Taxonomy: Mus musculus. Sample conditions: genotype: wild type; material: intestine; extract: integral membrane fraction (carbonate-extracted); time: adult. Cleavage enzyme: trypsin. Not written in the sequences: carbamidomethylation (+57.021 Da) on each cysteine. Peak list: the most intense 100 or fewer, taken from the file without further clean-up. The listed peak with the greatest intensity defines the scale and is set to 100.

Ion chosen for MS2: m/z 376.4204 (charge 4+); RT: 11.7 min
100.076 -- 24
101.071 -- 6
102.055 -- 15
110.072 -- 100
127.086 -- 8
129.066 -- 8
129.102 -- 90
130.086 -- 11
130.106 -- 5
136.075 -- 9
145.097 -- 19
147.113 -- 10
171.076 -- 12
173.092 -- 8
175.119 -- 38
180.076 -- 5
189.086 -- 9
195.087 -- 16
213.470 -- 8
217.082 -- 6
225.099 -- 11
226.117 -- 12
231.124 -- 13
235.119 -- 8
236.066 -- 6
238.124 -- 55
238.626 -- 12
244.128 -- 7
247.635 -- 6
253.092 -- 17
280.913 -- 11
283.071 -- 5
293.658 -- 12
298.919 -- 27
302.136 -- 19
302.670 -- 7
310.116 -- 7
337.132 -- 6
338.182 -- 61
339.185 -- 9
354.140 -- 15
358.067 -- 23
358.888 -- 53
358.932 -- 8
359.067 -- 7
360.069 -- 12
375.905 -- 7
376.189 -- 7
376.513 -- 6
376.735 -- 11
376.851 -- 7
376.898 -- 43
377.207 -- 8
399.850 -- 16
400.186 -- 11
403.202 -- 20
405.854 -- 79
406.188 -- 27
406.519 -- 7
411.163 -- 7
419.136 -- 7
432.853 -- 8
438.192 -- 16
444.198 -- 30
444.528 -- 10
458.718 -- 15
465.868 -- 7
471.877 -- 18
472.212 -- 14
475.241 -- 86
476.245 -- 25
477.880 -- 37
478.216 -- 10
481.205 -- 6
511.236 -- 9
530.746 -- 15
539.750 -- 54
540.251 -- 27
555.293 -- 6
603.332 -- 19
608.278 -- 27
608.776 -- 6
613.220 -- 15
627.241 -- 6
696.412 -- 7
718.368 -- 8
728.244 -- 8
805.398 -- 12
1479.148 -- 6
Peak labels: 175.119 y1 +R, 338.182 y2 +Y, 475.241 y3 +H, 238.124 y3²⁺, 603.332 y4 +K, 718.368 y5 +D, 805.398 y6 +S, 403.202 y6²⁺, 511.236 y8²⁺ +SE, 539.750 y9²⁺ +G, 608.278 y10²⁺ +H, 405.854 y10³⁺, 444.198 y11³⁺ +D, 477.880 y12³⁺ +T, 173.092 b2 +AT, 293.658 y4-NH3²⁺, 458.718 y7-H2O²⁺, 530.746 y9-H2O²⁺, 145.097 a2, 189.086 TD-CO internal, 195.087 HG internal, 217.082 TD internal, 225.099 DH-CO internal, 244.128 DK internal, 253.092 DH internal, 310.116 DHG internal, 354.140 TDH internal, 411.163 TDHG internal, 102.055 imm E, 110.072 imm H, 136.075 imm Y, 238.626 y3²⁺ M+1, 339.185 y2 M+1, 406.188 y10³⁺ M+1, 406.519 y10³⁺ M+2, 444.528 y11³⁺ M+1, 476.245 y3 M+1, 478.216 y12³⁺ M+1, 540.251 y9²⁺ M+1, 608.776 y10²⁺ M+1
ID: ATDHGSESDKHYR
Estimated confidence: secure, 99%
Modified residues: none; Mass error: -1.4 ppm; Bonds covered: 11 of 12; Order not shown by the fragments: S6-E7